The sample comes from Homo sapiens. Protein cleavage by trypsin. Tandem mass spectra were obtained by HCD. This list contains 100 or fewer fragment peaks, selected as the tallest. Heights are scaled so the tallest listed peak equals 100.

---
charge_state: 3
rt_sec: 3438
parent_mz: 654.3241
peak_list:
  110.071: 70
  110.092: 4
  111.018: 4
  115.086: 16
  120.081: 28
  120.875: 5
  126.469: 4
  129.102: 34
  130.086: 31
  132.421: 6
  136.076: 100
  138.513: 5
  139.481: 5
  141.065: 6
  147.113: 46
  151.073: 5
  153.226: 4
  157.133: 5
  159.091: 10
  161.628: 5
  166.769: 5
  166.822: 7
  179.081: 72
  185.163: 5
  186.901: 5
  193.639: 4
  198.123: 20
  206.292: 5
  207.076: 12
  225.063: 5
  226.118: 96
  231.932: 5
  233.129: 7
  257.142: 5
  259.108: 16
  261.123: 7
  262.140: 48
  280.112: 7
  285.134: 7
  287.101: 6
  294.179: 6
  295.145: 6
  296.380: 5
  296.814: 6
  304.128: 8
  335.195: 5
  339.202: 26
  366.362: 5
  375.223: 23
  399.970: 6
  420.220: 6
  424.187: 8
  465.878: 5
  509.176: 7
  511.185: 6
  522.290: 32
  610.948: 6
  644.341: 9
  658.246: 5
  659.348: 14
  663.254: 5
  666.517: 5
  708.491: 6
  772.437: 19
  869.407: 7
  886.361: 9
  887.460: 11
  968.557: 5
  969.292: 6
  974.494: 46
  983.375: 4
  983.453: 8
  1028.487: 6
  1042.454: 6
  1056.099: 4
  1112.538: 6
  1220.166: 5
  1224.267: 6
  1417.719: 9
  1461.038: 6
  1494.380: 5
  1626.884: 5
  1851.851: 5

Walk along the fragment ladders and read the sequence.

The precursor at m/z 654.3241 with charge 3+ has a neutral mass of 1959.950 Da.

For the y series, read from the C-terminus and start from water plus a proton (19.018):
y1 147.113: +128.095 = K
y2 262.140: +115.027 = D
y3 375.223: +113.083 = L/I
y4 522.290: +147.067 = F
y5 659.348: +137.058 = H
y6 772.437: +113.089 = L/I
y7 887.460: +115.023 = D
y8 974.494: +87.034 = S
Spacing between the final y ion and MH+: 986.46 = a gap that this step does not resolve

b-ion ladder, read starting at the N-terminus, from a single proton (1.007):
b1 207.076: +206.069 = Y with the terminal +43.01
b2 304.128: +97.052 = P

Across the two ladders, b 304.128 to the complement of y 974.494: 683.34 = a gap that this step does not resolve

Partial sequence: [Carbamyl]-YP<gap 683.34>SDLHFLDK. Leu and Ile weigh the same, so both are written L.

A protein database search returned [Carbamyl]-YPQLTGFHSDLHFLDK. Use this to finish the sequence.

The gap of 683.34 is QLTGFH, calculated 683.339.
Whole peptide: calculated 1959.948 Da, measured 1959.950.

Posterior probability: 0.99
Assignments:
- 136.076: imm Y
- 226.118: int PQ
- 179.081: a1
- 110.071: imm H
- 262.140: y2
- 974.494: y8
- 147.113: y1
- 129.102: y1-H2O
- 522.290: y4
- 130.086: y1-NH3
- 120.081: imm F
- 339.202: int PQL
- 375.223: y3
- 198.123: int PQ-CO
- 772.437: y6
- 659.348: y5
- 207.076: b1
- 887.460: y7
- 644.341: int PQLTGF
- 304.128: b2
- 285.134: int FH